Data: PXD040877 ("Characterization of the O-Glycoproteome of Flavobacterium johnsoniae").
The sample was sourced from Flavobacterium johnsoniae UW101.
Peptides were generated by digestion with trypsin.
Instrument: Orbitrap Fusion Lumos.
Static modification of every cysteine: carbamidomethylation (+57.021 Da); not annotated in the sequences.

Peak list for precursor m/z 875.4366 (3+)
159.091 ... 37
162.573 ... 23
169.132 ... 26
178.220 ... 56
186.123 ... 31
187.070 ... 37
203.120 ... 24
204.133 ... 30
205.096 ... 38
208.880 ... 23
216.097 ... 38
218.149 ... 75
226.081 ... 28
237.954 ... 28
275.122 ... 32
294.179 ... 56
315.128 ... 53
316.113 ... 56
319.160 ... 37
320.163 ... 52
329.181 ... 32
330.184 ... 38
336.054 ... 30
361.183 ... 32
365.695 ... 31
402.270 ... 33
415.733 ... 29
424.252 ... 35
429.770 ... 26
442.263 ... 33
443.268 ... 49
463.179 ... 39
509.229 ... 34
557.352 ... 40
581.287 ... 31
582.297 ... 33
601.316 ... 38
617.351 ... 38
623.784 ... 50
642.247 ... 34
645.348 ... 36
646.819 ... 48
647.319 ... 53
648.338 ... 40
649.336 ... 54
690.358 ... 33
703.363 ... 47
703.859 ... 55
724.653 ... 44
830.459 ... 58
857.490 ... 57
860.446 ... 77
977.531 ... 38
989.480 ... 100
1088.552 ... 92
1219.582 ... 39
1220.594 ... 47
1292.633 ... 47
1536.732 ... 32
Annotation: 218.149 (y2) | 402.270 (y4) | 645.348 (y6) | 860.446 (y8) | 989.480 (y9) | 1088.552 (y10) | 1219.582 (y11) | 617.351 (b5) | 830.459 (b7) | 415.733 (b7²⁺) | 977.531 (b8) | 582.297 (b10²⁺) | 1292.633 (b11) | 646.819 (b11²⁺) | 703.363 (b12²⁺) | 1536.732 (b13) | 315.128 (internal DQA) | 316.113 (internal GEE) | 361.183 (internal NVF) | 463.179 (internal FGEE) | 647.319 (b11²⁺ 13C) | 703.859 (b12²⁺ 13C) | 1220.594 (y11 13C)
Interpretation: TKHHINVFGEELMVENTDQAIAK
Match confidence: 99%
Formula: C114H182N32O37S
Monoisotopic mass: 2623.3064 Da
Explained intensity: 47%
Protein: GH3 auxin-responsive promoter (Fjoh_1713, A5FJ81)
Protein's organism: Flavobacterium johnsoniae